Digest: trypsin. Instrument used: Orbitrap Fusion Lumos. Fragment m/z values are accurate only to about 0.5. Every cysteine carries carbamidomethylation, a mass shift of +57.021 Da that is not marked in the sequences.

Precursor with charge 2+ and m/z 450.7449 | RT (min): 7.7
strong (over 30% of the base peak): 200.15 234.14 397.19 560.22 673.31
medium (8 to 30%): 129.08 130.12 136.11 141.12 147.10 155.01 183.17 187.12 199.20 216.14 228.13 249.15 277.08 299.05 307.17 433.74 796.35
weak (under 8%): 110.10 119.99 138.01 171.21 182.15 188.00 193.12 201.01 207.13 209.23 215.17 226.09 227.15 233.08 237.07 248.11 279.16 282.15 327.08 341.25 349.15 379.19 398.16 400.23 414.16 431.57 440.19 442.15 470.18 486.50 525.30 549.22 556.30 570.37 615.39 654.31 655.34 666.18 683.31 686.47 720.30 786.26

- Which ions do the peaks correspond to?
  147.10: y1 +K; 234.14: y2 +S; 397.19: y3 +Y; 560.22: y4 +Y; 673.31: y5 +L; 228.13: b2 +NL; 341.25: b3 +L; 129.08: y1-H2O; 216.14: y2-H2O; 379.19: y3-H2O; 200.15: a2; 136.11: imm Y; 398.16: y3 13C

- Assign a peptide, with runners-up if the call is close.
  NLLYYSK (confidence 99%)

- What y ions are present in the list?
  y1, y2, y3, y4 and y5.

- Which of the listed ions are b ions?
  b2 and b3.

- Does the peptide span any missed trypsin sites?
  None present.

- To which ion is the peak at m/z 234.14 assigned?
  Peak m/z 234.14 -> y2: the last 2 residues (SK), charge 1+.